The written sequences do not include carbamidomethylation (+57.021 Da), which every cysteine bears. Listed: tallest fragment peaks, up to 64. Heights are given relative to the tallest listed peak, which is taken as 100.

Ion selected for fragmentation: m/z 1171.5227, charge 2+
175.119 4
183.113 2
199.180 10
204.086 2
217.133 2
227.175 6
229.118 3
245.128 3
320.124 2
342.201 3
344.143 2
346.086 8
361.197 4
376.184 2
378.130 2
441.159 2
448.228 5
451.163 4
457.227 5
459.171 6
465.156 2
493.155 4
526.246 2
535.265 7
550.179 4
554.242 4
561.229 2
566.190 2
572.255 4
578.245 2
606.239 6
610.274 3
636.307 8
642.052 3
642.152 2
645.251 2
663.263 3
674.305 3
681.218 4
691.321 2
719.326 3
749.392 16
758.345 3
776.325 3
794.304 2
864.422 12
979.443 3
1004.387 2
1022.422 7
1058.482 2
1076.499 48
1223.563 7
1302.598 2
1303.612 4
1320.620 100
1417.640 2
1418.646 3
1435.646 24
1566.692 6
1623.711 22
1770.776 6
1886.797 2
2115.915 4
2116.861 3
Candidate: LLDDDFGMDPFPDDLTSSWR
Match confidence: 0.99
Elemental formula: C104H148N24O36S | Monoisotopic mass: 2341.0209 Da | Share of listed intensity explained: 83% | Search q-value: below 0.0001 | Neutral mass: 2341.031 Da | Order not fixed by the main ion series: none
Peak identities: y1 at 175.12 | a2 at 199.18 | internal-PF-CO at 217.13 | b2 at 227.18 | internal-LD at 229.12 | internal-PF at 245.13 | internal-DFG at 320.12 | b3 at 342.20 | internal-LDD at 344.14 | internal-DDD at 346.09 | y2 at 361.20 | internal-DDF at 378.13 | y3 at 448.23 | internal-DFGM at 451.16 | b4 at 457.23 | internal-LDDD at 459.17 | internal-DDDF at 493.16 | y4 at 535.27 | b5-H2O at 554.24 | b5 at 572.26 | y5 at 636.31 | b6 at 719.33 | y6 at 749.39 | y7 at 864.42 | y8 at 979.44 | b9 at 1022.42 | y9-H2O at 1058.48 | y9 at 1076.50 | y10 at 1223.56 | y11-H2O at 1302.60 | y11 at 1320.62 | y12-H2O at 1417.64 | y12-H2O 13C at 1418.65 | y12 at 1435.65 | y13 at 1566.69 | y14 at 1623.71 | y15 at 1770.78

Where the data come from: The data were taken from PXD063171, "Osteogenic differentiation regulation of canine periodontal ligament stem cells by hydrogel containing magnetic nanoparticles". The sample material stems from Canis lupus lupus. The sample: material: periodontal ligament stem cells. Enzyme: trypsin. Spectra were acquired on Q Exactive.